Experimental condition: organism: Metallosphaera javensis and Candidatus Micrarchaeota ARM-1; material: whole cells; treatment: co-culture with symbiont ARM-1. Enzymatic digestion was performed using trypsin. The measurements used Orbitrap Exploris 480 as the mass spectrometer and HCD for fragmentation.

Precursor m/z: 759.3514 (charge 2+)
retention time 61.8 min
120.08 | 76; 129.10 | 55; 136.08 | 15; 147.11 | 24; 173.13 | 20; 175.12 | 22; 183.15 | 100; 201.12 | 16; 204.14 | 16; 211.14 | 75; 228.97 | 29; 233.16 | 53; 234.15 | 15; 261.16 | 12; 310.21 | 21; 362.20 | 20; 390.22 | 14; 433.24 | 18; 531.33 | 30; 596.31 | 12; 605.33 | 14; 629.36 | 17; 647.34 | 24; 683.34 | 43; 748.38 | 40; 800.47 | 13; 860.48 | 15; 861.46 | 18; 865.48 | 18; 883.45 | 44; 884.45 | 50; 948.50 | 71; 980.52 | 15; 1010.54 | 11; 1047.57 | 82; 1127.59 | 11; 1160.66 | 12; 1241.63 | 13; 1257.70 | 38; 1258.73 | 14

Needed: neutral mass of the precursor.
(m/z − 1.00728) × 2 = 1516.688 Da.

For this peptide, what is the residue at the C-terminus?
Arginine, i.e. R.

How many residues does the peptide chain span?
12 amino acid residues.

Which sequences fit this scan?
1. M(ox)ENFDFILTTDR - 99%

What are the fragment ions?
175.12 y1
605.33 y5
865.48 y7
433.24 y7^2+
980.52 y8
1127.59 y9
1241.63 y10
120.08 immonium F

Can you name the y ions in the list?
y1, y5, y7, y8, y9 and y10.

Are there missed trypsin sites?
No missed sites.

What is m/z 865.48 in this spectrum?
What appears at m/z 865.48 is y7, namely the last 7 residues (FILTTDR), charge 1+.

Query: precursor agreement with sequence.
By calculation the m/z is 759.3507, which means an error of +1.0 ppm.